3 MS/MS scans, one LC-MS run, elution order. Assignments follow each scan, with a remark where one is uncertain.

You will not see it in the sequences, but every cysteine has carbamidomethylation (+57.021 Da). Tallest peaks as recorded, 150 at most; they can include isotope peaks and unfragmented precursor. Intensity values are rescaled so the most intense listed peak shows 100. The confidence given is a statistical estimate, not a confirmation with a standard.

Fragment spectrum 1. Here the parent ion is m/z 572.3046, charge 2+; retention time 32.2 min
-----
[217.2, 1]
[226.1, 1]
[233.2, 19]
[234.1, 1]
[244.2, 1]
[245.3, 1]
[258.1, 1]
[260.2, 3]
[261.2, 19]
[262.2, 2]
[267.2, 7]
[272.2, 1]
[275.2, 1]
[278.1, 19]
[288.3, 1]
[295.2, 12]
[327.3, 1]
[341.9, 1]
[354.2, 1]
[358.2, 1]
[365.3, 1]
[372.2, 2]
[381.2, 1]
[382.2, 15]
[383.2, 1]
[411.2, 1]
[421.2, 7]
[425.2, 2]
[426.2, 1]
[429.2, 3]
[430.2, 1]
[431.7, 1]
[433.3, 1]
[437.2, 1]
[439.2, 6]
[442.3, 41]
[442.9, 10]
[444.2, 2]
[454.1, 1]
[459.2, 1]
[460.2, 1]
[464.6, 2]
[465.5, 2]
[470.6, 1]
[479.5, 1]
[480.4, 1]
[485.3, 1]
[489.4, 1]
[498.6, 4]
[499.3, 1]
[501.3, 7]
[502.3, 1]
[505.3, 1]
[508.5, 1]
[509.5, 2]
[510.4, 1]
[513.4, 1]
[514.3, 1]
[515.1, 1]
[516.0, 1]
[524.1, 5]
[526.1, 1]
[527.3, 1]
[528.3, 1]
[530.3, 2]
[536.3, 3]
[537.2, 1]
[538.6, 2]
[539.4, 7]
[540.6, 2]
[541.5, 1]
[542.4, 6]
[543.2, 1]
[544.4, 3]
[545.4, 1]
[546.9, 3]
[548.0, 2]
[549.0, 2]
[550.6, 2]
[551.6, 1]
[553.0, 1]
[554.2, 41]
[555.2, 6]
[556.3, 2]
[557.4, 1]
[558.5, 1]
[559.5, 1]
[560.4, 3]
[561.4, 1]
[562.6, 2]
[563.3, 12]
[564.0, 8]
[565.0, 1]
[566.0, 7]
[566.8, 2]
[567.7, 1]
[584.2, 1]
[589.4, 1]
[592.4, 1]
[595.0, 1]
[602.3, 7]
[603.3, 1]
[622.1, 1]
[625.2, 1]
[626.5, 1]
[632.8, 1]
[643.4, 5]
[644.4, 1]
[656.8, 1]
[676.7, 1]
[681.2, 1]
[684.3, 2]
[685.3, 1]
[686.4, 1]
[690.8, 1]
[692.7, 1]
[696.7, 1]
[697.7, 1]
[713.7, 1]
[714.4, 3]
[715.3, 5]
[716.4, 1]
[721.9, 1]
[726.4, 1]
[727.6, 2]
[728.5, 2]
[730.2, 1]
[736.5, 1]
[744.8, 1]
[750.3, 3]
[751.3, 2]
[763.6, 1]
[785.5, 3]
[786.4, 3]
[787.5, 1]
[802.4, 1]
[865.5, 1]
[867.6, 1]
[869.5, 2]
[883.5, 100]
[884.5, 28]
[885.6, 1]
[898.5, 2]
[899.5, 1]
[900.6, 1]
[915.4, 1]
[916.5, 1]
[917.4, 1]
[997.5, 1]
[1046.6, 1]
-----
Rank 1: PYPALTPEQK, probability 0.99
Labelled peaks: a2 (233.2) | b2 (261.2) | b4 (429.2) | b4 isotope (430.2) | y8++ (442.3) | y4 (501.3) | y4 isotope (502.3) | b5 (542.4) | b5 isotope (543.2) | prec-H2O++ (563.3) | y5 (602.3) | y5 isotope (603.3) | b6 (643.4) | b6 isotope (644.4) | y7 (786.4) | y7 isotope (787.5) | b8 (869.5) | y8 (883.5) | y8 isotope (884.5)

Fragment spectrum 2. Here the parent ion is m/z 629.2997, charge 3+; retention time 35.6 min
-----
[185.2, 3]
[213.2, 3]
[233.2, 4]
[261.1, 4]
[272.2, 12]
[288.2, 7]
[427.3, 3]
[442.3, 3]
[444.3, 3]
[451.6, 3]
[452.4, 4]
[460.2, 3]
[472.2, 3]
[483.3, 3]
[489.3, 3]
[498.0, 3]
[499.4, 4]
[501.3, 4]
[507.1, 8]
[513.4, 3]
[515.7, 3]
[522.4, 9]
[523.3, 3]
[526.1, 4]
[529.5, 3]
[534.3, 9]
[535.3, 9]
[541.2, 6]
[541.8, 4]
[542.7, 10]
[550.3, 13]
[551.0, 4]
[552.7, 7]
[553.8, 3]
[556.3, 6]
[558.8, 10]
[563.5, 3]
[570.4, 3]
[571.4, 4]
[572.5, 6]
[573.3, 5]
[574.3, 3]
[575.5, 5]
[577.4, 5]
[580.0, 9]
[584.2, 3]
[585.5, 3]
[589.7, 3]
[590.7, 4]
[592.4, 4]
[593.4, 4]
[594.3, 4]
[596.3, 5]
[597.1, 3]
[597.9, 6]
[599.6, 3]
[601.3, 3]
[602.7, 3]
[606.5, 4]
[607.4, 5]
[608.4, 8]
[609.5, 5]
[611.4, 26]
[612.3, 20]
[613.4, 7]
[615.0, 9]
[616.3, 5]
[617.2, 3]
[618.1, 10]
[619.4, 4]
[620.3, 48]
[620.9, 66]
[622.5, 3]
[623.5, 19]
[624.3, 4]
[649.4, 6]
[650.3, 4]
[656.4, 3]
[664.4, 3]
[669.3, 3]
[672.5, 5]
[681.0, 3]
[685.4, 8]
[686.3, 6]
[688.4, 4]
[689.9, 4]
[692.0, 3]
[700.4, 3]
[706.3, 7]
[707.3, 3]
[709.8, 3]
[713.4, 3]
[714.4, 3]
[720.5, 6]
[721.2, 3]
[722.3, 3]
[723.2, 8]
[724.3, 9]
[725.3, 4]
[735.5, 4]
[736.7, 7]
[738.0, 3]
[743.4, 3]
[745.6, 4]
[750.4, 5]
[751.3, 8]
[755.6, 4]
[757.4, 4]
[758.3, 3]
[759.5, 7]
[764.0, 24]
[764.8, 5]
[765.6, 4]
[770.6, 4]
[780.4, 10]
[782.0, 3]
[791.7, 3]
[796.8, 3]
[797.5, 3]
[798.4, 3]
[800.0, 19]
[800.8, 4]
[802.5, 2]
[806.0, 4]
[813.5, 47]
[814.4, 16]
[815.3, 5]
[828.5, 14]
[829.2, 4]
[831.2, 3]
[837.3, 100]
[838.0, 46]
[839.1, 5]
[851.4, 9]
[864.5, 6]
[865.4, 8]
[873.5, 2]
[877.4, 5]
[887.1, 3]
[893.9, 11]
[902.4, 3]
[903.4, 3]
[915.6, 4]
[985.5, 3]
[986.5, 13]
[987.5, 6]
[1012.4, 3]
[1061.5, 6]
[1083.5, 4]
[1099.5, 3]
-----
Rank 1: VLNADTQEPM[Oxidation]MDHPLR via the M+3 peak, probability 0.15 / VLNADTQEPMM[Oxidation]DHPLR via the M+3 peak, probability 0.10 / none of these, probability 0.75
Positional isomers that this scan does not fully resolve.
Labelled peaks for the first candidate: b2 (213.2) | y2 (288.2) | y8++ (507.1) | y4 (522.4) | y4 isotope (523.3) | b11-H2O++ (615.0) | y5-NH3 (620.3) | b7-H2O (724.3) | y8 (1012.4)

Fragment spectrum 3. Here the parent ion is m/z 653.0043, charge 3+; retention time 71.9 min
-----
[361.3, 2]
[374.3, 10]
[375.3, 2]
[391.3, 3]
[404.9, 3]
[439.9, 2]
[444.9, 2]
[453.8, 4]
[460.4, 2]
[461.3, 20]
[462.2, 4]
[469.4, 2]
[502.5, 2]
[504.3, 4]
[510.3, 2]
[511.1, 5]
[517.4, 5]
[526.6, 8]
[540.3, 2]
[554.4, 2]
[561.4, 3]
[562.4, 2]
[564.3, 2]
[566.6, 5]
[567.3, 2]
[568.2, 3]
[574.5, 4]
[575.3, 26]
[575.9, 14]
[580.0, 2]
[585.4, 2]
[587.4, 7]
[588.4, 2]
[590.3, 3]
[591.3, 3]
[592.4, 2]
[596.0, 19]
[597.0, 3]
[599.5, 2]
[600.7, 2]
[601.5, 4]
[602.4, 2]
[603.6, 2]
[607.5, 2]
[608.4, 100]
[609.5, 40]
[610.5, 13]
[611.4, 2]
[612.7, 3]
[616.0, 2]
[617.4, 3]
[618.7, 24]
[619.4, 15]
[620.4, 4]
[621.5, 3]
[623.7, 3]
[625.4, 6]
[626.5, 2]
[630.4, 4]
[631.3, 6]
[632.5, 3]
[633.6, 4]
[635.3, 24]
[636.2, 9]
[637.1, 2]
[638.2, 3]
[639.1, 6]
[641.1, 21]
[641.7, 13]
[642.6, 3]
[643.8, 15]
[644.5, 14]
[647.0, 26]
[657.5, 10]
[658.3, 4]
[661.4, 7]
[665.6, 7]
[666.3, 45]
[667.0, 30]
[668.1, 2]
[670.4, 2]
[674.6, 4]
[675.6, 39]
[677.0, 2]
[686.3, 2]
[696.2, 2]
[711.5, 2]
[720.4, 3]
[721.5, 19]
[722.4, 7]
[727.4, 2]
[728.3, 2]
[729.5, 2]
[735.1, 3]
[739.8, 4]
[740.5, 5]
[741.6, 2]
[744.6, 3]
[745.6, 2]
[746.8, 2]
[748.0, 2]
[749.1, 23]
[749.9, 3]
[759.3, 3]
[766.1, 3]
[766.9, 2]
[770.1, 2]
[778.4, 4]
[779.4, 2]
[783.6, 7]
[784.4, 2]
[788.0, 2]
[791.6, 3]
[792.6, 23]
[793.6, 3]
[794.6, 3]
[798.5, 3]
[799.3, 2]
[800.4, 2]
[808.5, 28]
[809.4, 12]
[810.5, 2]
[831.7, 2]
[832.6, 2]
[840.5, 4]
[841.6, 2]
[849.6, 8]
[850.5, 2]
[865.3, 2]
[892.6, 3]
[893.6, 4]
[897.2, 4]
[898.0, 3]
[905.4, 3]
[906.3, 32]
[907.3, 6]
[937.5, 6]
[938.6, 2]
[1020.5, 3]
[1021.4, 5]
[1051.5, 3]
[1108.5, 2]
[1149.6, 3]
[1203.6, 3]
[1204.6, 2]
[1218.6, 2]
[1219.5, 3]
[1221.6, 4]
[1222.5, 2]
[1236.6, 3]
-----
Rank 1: KLM[Oxidation]LDTWNESIFSNIK via the M+2 peak, probability 0.98
Labelled peaks: y3 (374.3) | y3 isotope (375.3) | y4 (461.3) | y4 isotope (462.2) | y9++ (526.6) | y5 (608.4) | y5 isotope (609.5) | b5 (617.4) | y10++ (619.4) | y6 (721.5) | y6 isotope (722.4) | y7 (808.5) | y7 isotope (809.4) | y8 (937.5) | y8 isotope (938.6) | y9 (1051.5)

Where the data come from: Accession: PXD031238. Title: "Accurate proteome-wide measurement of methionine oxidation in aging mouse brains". The sample was taken from Mus musculus. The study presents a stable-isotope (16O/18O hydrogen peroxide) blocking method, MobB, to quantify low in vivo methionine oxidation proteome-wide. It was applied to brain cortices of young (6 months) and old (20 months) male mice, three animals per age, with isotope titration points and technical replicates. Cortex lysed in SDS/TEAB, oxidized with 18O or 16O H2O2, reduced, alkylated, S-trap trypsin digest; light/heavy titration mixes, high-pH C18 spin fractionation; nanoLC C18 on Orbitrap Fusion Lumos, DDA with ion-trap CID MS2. Experimental condition: strain: C57BL/6; material: brain cortex. Proteins were digested with trypsin. Spectra were recorded on Orbitrap Fusion Lumos using CID fragmentation. Expect fragment mass errors of up to 0.5 m/z.